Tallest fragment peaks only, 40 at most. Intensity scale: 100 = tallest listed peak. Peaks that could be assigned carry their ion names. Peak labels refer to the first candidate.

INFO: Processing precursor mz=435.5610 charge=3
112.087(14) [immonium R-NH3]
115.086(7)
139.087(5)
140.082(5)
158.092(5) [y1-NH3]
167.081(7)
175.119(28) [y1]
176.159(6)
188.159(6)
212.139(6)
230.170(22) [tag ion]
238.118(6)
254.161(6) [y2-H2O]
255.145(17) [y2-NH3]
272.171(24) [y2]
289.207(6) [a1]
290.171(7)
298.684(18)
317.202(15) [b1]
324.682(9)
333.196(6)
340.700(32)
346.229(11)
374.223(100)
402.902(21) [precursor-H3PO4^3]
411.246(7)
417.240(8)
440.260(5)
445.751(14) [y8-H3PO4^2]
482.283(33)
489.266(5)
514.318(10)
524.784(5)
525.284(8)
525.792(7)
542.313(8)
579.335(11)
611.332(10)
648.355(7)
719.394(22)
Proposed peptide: (tmt)-SS(ph)RPAQPPR
Confidence: very likely, 95%
Modified residues: a TMT 6/10/11-plex tag on the N-terminus and phosphorylation on S2 | Elemental formula: C49[13C]4H91N17[15N]O18P | Monoisotopic mass: 1303.6601 Da | Precursor mass error: +0.8 ppm | Explained intensity: 31% | Bonds covered: 3 of 8 | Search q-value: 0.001 | Protein: Glycosylated lysosomal membrane protein (GLMP, Q8WWB7) | Organism: Homo sapiens | Residues the ladder does not order: S2-P7

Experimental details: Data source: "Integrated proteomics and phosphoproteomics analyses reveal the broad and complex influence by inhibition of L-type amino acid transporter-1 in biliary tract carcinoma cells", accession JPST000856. Taxonomy: Homo sapiens. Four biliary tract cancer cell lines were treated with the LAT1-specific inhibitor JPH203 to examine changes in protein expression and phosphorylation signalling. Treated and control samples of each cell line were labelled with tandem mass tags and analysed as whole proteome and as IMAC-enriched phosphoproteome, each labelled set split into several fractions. Sample conditions: strain: KKU-100; material: biliary tract cancer cells; extract: IMAC phosphopeptide enrichment. Proteolysis: trypsin. MS used: Q Exactive.